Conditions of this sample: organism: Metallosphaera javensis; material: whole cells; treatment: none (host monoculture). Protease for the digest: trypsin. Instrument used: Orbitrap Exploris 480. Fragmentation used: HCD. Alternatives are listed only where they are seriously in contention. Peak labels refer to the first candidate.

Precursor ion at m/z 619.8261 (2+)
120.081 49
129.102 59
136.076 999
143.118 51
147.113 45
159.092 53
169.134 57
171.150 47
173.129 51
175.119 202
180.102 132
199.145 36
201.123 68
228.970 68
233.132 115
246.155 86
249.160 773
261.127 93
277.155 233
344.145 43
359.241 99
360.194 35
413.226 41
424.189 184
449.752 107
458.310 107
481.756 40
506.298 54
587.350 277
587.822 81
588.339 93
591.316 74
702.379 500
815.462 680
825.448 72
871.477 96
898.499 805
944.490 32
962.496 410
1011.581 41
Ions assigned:
ion	m/z
y1 +R	175.119
y2 +A	246.155
y3 +I	359.241
y4 +V	458.310
y5 +E	587.350
y6 +D	702.379
y7 +L	815.462
y8 +M[+15.9949]	962.496
y8^2+	481.756
b2 +YI	277.155
b3 +M[+15.9949]	424.189
y8-CH4SO	898.499
y8-H2O	944.490
y8-CH4SO^2+	449.752
y9-CH4SO	1011.581
b3-CH4SO	360.194
a2	249.160
precursor-CH4SO^2+	587.822
int(IM[+15.9949]-CO)	233.132
int(IM[+15.9949])	261.127
int(DEV)	344.145
Y immonium	136.076
Ranked matches:
1) YIM[+15.9949]LDEVIAR 99%
Modifications: oxidation on M3
Formula: C55H91N13O17S
Calculated mass: 1237.6377 Da
Precursor error: -0.0 ppm
Share of listed intensity explained: 84%
Observed mass: 1237.638 Da
Order not shown by the fragments: Y1-I2